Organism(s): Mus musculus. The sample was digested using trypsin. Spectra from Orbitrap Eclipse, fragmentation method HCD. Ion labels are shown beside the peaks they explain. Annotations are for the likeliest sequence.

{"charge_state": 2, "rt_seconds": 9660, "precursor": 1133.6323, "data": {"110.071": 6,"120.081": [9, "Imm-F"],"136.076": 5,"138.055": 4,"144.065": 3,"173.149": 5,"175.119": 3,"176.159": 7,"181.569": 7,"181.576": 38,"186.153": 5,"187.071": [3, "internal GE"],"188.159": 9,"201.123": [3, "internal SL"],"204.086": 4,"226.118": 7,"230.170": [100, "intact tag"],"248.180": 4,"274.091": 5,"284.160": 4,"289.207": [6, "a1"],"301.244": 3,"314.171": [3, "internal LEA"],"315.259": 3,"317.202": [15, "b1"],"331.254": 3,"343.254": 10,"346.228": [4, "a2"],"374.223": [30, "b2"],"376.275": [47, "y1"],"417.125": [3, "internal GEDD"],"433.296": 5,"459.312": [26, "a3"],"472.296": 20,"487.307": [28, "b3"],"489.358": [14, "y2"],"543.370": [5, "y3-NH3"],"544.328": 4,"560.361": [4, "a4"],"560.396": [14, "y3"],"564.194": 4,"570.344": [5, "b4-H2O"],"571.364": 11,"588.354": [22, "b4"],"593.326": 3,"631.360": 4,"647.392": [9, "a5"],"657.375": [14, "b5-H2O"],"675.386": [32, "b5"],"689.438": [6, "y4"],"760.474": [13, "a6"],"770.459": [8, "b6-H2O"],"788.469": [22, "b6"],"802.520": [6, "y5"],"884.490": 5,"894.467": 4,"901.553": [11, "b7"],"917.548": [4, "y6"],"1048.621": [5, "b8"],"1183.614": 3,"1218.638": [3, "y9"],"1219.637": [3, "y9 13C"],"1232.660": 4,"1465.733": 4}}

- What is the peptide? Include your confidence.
  [TMT6plex]-SGITSLLFGEDDLEALK[TMT6plex] [firm]